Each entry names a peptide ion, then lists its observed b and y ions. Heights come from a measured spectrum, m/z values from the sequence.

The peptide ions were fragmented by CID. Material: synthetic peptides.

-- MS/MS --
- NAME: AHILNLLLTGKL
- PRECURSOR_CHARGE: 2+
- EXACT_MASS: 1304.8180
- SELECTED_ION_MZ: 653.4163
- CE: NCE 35
|Mass|I(rel)|Ion|
|-----|-----|-----|
|209.1033|38|b2|
|260.1969|4|y2|
|317.2183|14|y3|
|322.1874|53|b3|
|322.7207|7|y6++|
|418.2660|34|y4|
|435.2714|14|b4|
|436.2842|3|y8++|
|444.7869|1|b8++|
|495.3108|2|b9++|
|523.8215|2|b10++|
|531.3501|35|y5|
|549.3143|11|b5|
|587.8690|27|b11++|
|617.8977|30|y11++|
|644.4341|57|y6|
|662.3984|16|b6|
|757.5182|13|y7|
|775.4825|45|b7|
|871.5612|43|y8|
|888.5665|64|b8|
|984.6452|92|y9|
|989.6143|42|b9|
|1046.6357|17|b10|
|1097.7292|100|y10|
|1174.7307|1|b11|

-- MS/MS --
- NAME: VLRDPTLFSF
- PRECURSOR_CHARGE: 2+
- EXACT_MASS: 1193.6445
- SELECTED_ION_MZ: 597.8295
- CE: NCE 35
|Mass|I(rel)|Ion|
|-----|-----|-----|
|213.1598|2|b2|
|253.1183|30|y2|
|291.1739|2|b5++|
|341.6978|1|b6++|
|369.2609|6|b3|
|398.2398|2|b7++|
|400.1867|15|y3|
|471.7740|24|b8++|
|484.2878|17|b4|
|491.7533|2|y8++|
|513.2708|5|y4|
|515.2900|100|b9++|
|548.2953|5|y9++|
|581.3406|16|b5|
|682.3882|7|b6|
|711.3712|4|y6|
|795.4723|36|b7|
|826.3981|5|y7|
|942.5407|50|b8|
|982.4993|4|y8|
|1029.5728|12|b9|

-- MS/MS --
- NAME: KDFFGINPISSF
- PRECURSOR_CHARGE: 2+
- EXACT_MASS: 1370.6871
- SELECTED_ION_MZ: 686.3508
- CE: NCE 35
|Mass|I(rel)|Ion|
|-----|-----|-----|
|244.1292|3|b2|
|253.1183|14|y2|
|340.1503|16|y3|
|391.1976|7|b3|
|411.7109|3|b7++|
|453.2344|2|y4|
|460.2372|2|b8++|
|516.7793|4|b9++|
|538.2660|22|b4|
|550.2871|61|y5|
|560.2953|8|b10++|
|595.2875|32|b5|
|603.8113|48|b11++|
|664.3301|87|y6|
|708.3715|100|b6|
|777.4141|3|y7|
|822.4145|56|b7|
|834.4356|18|y8|
|919.4672|3|b8|
|981.5040|10|y9|
|1032.5513|73|b9|
|1119.5834|37|b10|
|1128.5724|2|y10|
|1206.6154|7|b11|

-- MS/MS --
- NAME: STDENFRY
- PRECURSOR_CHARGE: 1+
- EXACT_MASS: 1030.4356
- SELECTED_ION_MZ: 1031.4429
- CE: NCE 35
|Mass|I(rel)|Ion|
|-----|-----|-----|
|485.2507|3|y3|
|547.1995|7|b5|
|599.2936|25|y4|
|694.2679|4|b6|
|728.3362|100|y5|
|843.3632|7|y6|
|850.3690|24|b7|
|944.4108|1|y7|

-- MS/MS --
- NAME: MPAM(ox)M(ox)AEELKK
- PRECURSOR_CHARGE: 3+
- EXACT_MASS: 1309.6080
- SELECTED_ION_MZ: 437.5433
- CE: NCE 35
|Mass|I(rel)|Ion|
|-----|-----|-----|
|388.2918|2|y3|
|517.3344|3|y4|
|541.7646|10|y9++|
|582.7585|2|b10++|
|590.2910|100|y10++|
|646.3770|2|y5|

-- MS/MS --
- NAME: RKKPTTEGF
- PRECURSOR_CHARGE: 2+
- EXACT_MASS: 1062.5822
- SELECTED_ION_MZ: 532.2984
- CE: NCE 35
|Mass|I(rel)|Ion|
|-----|-----|-----|
|166.0863|7|y1|
|223.1077|1|y2|
|285.2033|5|b2|
|306.2030|2|b5++|
|356.7269|3|b6++|
|390.2003|4|y7++|
|413.2983|37|b3|
|421.2481|100|b7++|
|449.7589|43|b8++|
|453.1980|5|y4|
|454.2478|5|y8++|
|510.3511|14|b4|
|611.3987|5|b5|
|651.2985|22|y6|
|712.4464|8|b6|
|779.3934|10|y7|
|841.4890|4|b7|
|907.4883|1|y8|

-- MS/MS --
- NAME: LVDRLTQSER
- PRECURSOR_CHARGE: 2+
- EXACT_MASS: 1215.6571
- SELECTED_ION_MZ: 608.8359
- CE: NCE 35
|Mass|I(rel)|Ion|
|-----|-----|-----|
|175.1190|6|y1|
|213.1598|3|b2|
|304.1616|2|y2|
|328.1867|2|b3|
|391.1936|5|y3|
|445.2462|100|y7++|
|457.2587|1|b8++|
|484.2878|9|b4|
|502.7596|6|y8++|
|519.2521|5|y4|
|521.7800|1|b9++|
|552.2938|2|y9++|
|597.3719|6|b5|
|620.2998|15|y5|
|698.4196|6|b6|
|733.3839|17|y6|
|826.4781|9|b7|
|913.5101|7|b8|
|1042.5527|33|b9|

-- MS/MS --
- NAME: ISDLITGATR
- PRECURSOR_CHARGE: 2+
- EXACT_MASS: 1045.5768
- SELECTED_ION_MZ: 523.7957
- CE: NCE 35
|Mass|I(rel)|Ion|
|-----|-----|-----|
|175.1190|2|y1|
|201.1234|9|b2|
|276.1666|8|y2|
|316.1503|17|b3|
|347.2037|6|y3|
|404.2252|47|y4|
|429.2344|43|b4|
|505.2729|100|y5|
|542.3184|41|b5|
|618.3569|53|y6|
|643.3661|18|b6|
|700.3876|3|b7|
|731.4410|12|y7|
|771.4247|6|b8|
|846.4680|33|y8|
|872.4724|2|b9|
|933.5000|9|y9|

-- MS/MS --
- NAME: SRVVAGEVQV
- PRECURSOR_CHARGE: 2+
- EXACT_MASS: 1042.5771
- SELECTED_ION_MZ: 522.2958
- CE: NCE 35
|Mass|I(rel)|Ion|
|-----|-----|-----|
|244.1404|1|b2|
|246.1448|12|y2|
|343.2088|2|b3|
|345.2133|12|y3|
|350.1928|4|b7++|
|399.7271|30|b8++|
|442.2773|13|b4|
|463.7563|100|b9++|
|474.2558|2|y4|
|478.7798|1|y9++|
|513.3143|43|b5|
|531.2773|6|y5|
|570.3358|4|b6|
|602.3144|8|y6|
|699.3784|32|b7|
|701.3828|2|y7|
|798.4468|37|b8|
|800.4512|3|y8|
|926.5054|8|b9|

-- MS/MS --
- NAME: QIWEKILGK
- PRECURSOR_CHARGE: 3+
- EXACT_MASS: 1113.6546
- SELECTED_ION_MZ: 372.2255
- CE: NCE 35
|Mass|I(rel)|Ion|
|-----|-----|-----|
|279.7023|22|y5++|
|317.2183|56|y3|
|344.2236|33|y6++|
|437.2633|100|y7++|

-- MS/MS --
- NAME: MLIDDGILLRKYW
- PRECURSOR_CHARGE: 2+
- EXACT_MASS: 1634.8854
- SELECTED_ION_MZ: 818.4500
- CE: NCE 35
|Mass|I(rel)|Ion|
|-----|-----|-----|
|245.1318|6|b2|
|358.2159|5|b3|
|368.1605|12|y2|
|439.7660|1|y6++|
|473.2428|9|b4|
|496.2554|8|y3|
|524.8187|16|y8++|
|570.8259|2|b10++|
|582.3322|24|y9++|
|588.2698|19|b5|
|634.8734|3|b11++|
|639.8457|15|y10++|
|645.2913|8|b6|
|652.3566|28|y4|
|696.3877|45|y11++|
|716.4050|95|b12++|
|752.9297|16|y12++|
|758.3753|8|b7|
|765.4406|27|y5|
|871.4594|6|b8|
|878.5247|51|y6|
|984.5435|2|b9|
|991.6088|9|y7|
|1048.6302|100|y8|
|1140.6445|20|b10|
|1163.6571|33|y9|
|1268.7395|29|b11|
|1278.6841|31|y10|
|1391.7682|14|y11|
|1431.8029|1|b12|

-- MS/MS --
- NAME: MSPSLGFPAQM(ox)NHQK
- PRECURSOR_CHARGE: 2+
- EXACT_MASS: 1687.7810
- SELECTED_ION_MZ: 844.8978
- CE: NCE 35
|Mass|I(rel)|Ion|
|-----|-----|-----|
|485.2322|3|y8++|
|516.2487|2|b5|
|526.2732|1|y4|
|573.2701|2|b6|
|587.2771|5|y10++|
|643.8192|4|y11++|
|673.3086|4|y5|
|687.3351|2|y12++|
|720.3385|13|b7|
|735.8616|100|y13++|
|771.8450|3|b14++|
|779.3776|7|y14++|
|801.3672|4|y6|
|817.3913|6|b8|
|872.4043|2|y7|
|888.4284|2|b9|
|969.4571|65|y8|
|1016.4870|2|b10|
|1116.5255|9|y9|
|1173.5470|24|y10|
|1286.6310|2|y11|
|1373.6631|1|y12|
|1414.6243|3|b13|